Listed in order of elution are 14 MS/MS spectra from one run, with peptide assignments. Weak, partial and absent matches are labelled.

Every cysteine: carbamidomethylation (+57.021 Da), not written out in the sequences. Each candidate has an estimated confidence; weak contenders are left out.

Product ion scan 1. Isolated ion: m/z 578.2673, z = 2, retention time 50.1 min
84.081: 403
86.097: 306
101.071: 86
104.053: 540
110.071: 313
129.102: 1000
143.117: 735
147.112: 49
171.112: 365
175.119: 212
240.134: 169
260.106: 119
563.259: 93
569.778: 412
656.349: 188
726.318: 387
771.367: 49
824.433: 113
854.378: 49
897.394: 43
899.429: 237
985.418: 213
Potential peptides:
  AVMQYCQQK, probability 0.99
Modified residues: only the fixed ones | Calculated monoisotopic mass: 1154.5213 Da | Intensity explained: 64% | Bond coverage: 5 of 8 | From protein: Glutamate-pyruvate aminotransferase AlaA (alaA, Q88LQ7) | Taxon: Pseudomonas putida
Fragment annotation: 147.112 y1; 563.259 y4; 726.318 y5; 854.378 y6; 985.418 y7; 171.112 b2; 129.102 y1-H2O; 143.117 a2; 84.081 immonium K-NH3; 101.071 immonium Q; 104.053 immonium M

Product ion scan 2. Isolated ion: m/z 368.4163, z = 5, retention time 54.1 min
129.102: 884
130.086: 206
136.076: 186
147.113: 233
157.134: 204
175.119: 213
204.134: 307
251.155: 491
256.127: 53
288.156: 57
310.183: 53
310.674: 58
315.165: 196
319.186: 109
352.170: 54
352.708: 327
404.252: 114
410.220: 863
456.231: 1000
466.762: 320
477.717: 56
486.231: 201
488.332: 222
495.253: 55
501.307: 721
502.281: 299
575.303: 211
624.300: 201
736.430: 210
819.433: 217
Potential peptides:
  VKPNTPVVAIDTDGKKR, probability 0.99
Modified residues: none | Calculated monoisotopic mass: 1837.0421 Da | Intensity explained: 43% | Bond coverage: 8 of 16 | From protein: Large ribosomal subunit assembly factor BipA (typA, A0AAD0LBC2) | Taxon: Pseudomonas putida
Fragment annotation: 175.119 y1; 488.332 y4; 352.708 y6 2+; 819.433 y7; 410.220 y7 2+; 466.762 y8 2+; 502.281 y9 2+; 319.186 b6 2+; 736.430 b7; 310.183 b6-H2O 2+; 310.674 b6-NH3 2+; 501.307 b10-H2O 2+

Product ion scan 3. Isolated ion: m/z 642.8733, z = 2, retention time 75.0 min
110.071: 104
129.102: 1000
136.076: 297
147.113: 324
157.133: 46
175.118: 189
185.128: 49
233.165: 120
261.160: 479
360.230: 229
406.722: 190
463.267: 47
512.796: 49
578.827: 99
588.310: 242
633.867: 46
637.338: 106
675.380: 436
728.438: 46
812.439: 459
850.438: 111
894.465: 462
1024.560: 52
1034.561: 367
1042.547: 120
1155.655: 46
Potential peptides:
  FLVLHGTVDRK, probability 0.99
Modified residues: none | Calculated monoisotopic mass: 1283.7350 Da | Intensity explained: 61% | Bond coverage: 5 of 10 | From protein: Lipid/polyisoprenoid-binding YceI-like domain-containing protein (PP_0891, Q88PF9) | Taxon: Pseudomonas putida
Fragment annotation: 147.113 y1; 675.380 y6; 812.439 y7; 406.722 y7 2+; 463.267 y8 2+; 512.796 y9 2+; 261.160 b2; 360.230 b3; 129.102 y1-H2O; 233.165 a2; 633.867 precursor-H2O 2+; 110.071 immonium H

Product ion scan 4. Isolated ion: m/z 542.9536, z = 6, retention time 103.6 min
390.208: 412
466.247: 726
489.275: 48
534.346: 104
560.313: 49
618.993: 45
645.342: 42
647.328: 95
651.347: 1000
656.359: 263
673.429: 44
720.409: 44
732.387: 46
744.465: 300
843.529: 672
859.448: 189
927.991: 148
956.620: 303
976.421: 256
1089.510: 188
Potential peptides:
  SEEESKTAGGIVLPGSAAEKPNRGEVVAVGTGR, probability 0.90
Modified residues: none | Calculated monoisotopic mass: 3251.6746 Da | Intensity explained: 49% | Bond coverage: 9 of 32 | From protein: Co-chaperonin GroES (groES, Q88N56) | Taxon: Pseudomonas putida
Fragment annotation: 390.208 y4; 489.275 y5; 560.313 y6; 656.359 y13 2+; 720.409 y14 2+; 927.991 y19 2+; 618.993 y19 3+; 651.347 y20 3+; 976.421 b10; 1089.510 b11

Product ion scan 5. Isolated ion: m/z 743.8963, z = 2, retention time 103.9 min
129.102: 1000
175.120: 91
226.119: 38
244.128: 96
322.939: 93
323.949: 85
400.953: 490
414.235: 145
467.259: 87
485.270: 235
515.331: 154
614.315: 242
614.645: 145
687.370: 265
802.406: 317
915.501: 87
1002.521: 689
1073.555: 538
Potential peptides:
  LGDKASLDEALQAR, probability 0.90
Modified residues: none | Calculated monoisotopic mass: 1485.7787 Da | Intensity explained: 53% | Bond coverage: 6 of 13 | From protein: Oxidoreductase (Nitroreductase family) (PP_4588, Q88E78) | Taxon: Pseudomonas putida
Fragment annotation: 175.120 y1; 687.370 y6; 802.406 y7; 915.501 y8; 1002.521 y9; 1073.555 y10; 414.235 b4; 485.270 b5; 467.259 b5-H2O; 244.128 int DK

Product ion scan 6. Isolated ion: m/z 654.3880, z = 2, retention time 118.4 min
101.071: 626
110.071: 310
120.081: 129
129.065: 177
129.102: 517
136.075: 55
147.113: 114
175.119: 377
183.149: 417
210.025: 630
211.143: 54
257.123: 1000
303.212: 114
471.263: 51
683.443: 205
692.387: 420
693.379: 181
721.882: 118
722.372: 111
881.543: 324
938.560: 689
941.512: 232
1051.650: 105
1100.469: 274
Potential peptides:
  AGQIGPTPLQVVK, probability 0.99
Modified residues: none | Calculated monoisotopic mass: 1306.7609 Da | Intensity explained: 58% | Bond coverage: 6 of 12 | From protein: L-alpha-hydroxyglutaric acid gamma-lactonase (ppgL, Q88LB4) | Taxon: Pseudomonas putida
Fragment annotation: 147.113 y1; 683.443 y6; 881.543 y8; 938.560 y9; 1051.650 y10; 129.065 b2; 257.123 b3; 129.102 y1-H2O; 101.071 a2; 183.149 int PL-CO; 211.143 int PL

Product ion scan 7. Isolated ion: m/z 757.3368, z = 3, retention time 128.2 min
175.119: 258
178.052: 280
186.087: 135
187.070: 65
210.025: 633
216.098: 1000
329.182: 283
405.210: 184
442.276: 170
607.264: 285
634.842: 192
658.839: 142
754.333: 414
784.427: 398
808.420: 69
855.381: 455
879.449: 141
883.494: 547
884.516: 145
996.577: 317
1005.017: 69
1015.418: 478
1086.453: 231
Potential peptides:
  NAEGQLQVASGEACTFSDTER, probability 0.90
Modified residues: only the fixed ones | Calculated monoisotopic mass: 2268.9917 Da | Intensity explained: 50% | Bond coverage: 8 of 20 | From protein: histidine kinase (kdpD, Q88FD9) | Taxon: Pseudomonas putida
Fragment annotation: 175.119 y1; 405.210 y3; 607.264 y5; 754.333 y6; 855.381 y7; 1015.418 y8; 1086.453 y9; 186.087 b2; 216.098 int ASG

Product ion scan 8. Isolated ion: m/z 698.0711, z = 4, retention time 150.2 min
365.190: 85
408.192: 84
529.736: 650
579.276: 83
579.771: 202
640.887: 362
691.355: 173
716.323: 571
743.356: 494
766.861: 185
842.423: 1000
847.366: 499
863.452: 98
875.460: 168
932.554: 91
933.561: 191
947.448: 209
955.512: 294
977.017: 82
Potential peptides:
  KGEAEEVVIAGPTCDSADIMYENYK, probability 0.60
Fragment annotation: 716.323 y5; 847.366 y6; 743.356 b7; 842.423 b8; 955.512 b9; 408.192 int IMY

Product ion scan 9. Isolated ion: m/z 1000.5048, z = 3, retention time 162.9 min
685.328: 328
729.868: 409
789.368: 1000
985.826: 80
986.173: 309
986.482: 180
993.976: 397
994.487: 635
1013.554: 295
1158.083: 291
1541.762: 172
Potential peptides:
  TGRSPADRFIVEEPSTQDAISWGPINR, probability 0.60
Fragment annotation: 1013.554 y9; 1541.762 y14; 1158.083 y20 2+; 685.328 b7; 729.868 b13 2+; 993.976 b18 2+; 994.487 precursor-H2O 3+

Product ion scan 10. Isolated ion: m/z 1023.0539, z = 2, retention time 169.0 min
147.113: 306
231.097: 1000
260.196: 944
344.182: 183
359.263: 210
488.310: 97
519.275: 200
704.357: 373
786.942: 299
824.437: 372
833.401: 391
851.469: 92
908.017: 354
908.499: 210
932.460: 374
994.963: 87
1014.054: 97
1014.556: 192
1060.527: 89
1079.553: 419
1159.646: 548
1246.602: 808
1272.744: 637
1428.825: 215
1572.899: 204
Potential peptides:
  TEIEGSGVLSKEDIVEVLK, probability 0.99
Modified residues: none | Calculated monoisotopic mass: 2044.0940 Da | Intensity explained: 62% | Bond coverage: 10 of 18 | From protein: DNA-directed RNA polymerase subunit beta (rpoB, Q88QP2) | Taxon: Pseudomonas putida
Fragment annotation: 147.113 y1; 260.196 y2; 359.263 y3; 488.310 y4; 1159.646 y10; 1272.744 y11; 1428.825 y13; 1572.899 y15; 786.942 y15 2+; 851.469 y16 2+; 908.017 y17 2+; 231.097 b2; 344.182 b3; 1014.054 precursor-H2O 2+; 1014.556 precursor-NH3 2+

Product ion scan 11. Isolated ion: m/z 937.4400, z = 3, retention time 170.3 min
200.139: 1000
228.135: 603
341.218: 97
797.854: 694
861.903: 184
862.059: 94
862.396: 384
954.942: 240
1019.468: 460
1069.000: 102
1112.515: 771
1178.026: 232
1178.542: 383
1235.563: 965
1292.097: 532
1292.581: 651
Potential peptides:
  NLLDMSVEWKPTSADNETFEGRDR, probability 0.90
Modified residues: none | Calculated monoisotopic mass: 2809.2977 Da | Intensity explained: 80% | Bond coverage: 9 of 23 | From protein: Catalase-peroxidase (katG, Q88GQ0) | Taxon: Pseudomonas putida
Fragment annotation: 797.854 y14 2+; 861.903 y15 2+; 954.942 y16 2+; 1019.468 y17 2+; 1069.000 y18 2+; 1112.515 y19 2+; 1178.026 y20 2+; 1235.563 y21 2+; 1292.097 y22 2+; 228.135 b2; 341.218 b3; 200.139 a2

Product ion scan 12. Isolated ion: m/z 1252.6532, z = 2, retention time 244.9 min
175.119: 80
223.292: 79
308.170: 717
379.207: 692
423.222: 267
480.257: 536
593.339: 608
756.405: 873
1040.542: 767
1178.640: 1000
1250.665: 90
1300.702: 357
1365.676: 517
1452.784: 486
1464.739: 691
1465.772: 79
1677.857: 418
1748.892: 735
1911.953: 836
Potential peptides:
  GIHATLYANVVDTSVDLQALFEK, probability 0.90
Modified residues: none | Calculated monoisotopic mass: 2503.2959 Da | Intensity explained: 79% | Bond coverage: 10 of 22 | From protein: N-acetyl-gamma-glutamyl-phosphate reductase 1 (argC1, Q88QQ6) | Taxon: Pseudomonas putida
Fragment annotation: 423.222 y3; 1250.665 y11; 1365.676 y12; 1464.739 y13; 1677.857 y15; 1748.892 y16; 1911.953 y17; 308.170 b3; 379.207 b4; 480.257 b5; 593.339 b6; 756.405 b7; 1040.542 b10

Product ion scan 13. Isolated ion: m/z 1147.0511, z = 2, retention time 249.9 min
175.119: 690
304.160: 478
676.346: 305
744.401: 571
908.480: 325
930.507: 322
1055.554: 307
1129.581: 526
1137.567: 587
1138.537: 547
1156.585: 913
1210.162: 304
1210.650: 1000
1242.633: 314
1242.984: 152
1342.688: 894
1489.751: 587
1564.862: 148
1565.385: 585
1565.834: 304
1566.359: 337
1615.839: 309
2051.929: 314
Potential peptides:
  LKASDCEFWTFFSESVLAR, probability 0.90
Modified residues: only the fixed ones | Calculated monoisotopic mass: 2292.0885 Da | Intensity explained: 48% | Bond coverage: 7 of 18 | From protein: NAD-specific glutamate dehydrogenase (gdhB, Q88L55) | Taxon: Pseudomonas putida
Fragment annotation: 175.119 y1; 908.480 y8; 1055.554 y9; 1156.585 y10; 1342.688 y11; 1489.751 y12; 2051.929 y17; 744.401 y7-NH3; 1138.537 precursor-NH3 2+

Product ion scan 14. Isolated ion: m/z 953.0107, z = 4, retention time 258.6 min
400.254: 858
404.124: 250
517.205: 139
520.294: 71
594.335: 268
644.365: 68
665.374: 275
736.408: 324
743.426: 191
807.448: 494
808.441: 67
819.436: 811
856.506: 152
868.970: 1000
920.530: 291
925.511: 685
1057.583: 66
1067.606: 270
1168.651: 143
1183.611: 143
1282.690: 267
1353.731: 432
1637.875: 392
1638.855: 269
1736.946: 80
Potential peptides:
  VSTKLDVLNSLSSVCDQLIVGGGIANTFLAAAGHPVGK, probability 0.90
Modified residues: only the fixed ones | Calculated monoisotopic mass: 3808.0193 Da | Intensity explained: 96% | Bond coverage: 18 of 37 | From protein: Phosphoglycerate kinase (pgk, Q88D64) | Taxon: Pseudomonas putida
Fragment annotation: 400.254 y4; 594.335 y6; 665.374 y7; 736.408 y8; 807.448 y9; 920.530 y10; 1067.606 y11; 1168.651 y12; 1282.690 y13; 1353.731 y14; 1637.875 y18; 819.436 y18 2+; 1736.946 y19; 868.970 y19 2+; 925.511 y20 2+; 1183.611 y24 2+; 644.365 b6; 743.426 b7; 856.506 b8; 1057.583 b10; 520.294 y5-NH3; 404.124 int CDQ; 517.205 int CDQL

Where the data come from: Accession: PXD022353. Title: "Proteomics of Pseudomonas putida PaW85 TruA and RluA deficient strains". Sample from Pseudomonas putida KT2440. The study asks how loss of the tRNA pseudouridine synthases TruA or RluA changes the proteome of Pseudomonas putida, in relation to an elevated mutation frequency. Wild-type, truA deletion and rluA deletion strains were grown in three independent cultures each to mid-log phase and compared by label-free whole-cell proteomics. Recorded for this sample: strain: PaW85 (KT2440 isogenic); material: whole cells; genotype: wild type; medium: M9 glucose + casamino acids; time: mid-log phase. Digestion protease: trypsin. Run on LTQ Orbitrap XL.